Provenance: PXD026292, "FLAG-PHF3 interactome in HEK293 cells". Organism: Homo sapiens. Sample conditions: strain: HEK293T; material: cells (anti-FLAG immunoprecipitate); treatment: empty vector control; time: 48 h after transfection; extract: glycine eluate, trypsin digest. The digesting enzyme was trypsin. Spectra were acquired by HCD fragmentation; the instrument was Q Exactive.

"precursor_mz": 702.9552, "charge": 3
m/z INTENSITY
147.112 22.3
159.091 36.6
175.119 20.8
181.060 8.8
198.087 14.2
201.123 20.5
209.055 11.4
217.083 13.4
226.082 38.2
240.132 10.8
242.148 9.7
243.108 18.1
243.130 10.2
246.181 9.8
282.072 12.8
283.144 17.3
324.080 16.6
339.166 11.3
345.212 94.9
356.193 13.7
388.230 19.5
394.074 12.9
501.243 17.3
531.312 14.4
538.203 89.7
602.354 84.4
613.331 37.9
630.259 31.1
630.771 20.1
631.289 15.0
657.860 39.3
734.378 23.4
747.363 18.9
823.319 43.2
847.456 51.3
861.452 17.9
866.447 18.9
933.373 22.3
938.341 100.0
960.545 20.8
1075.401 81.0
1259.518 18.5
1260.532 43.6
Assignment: NQDEC(+45.99)VIALHDC(+45.99)NGDVNR
Match confidence: 90%
Modifications: methylthio (MMTS) blocking on C5 and methylthio (MMTS) blocking on C12
Elemental formula: C81H131N27O31S4
Precursor mass error: +2.4 ppm
Protein match: Ubiquitin-associated protein 2-like (UBAP2L, Q14157)
Residues: 64-81
Measured neutral mass: 2105.844 Da
Order not fixed by the main ion series: N1-Q2, D3-I7, A8-L9, C12-D15, V16-N17
Annotation:
  175.12 y1
  226.08 b2-NH3
  243.11 b2
  243.13 y4-H2O 2+
  388.23 y3
  394.07 internal DEC(+45.99)
  538.20 y9 2+
  630.26 y11 2+
  823.32 y7
  938.34 y8
  1075.40 y9
  1259.52 y11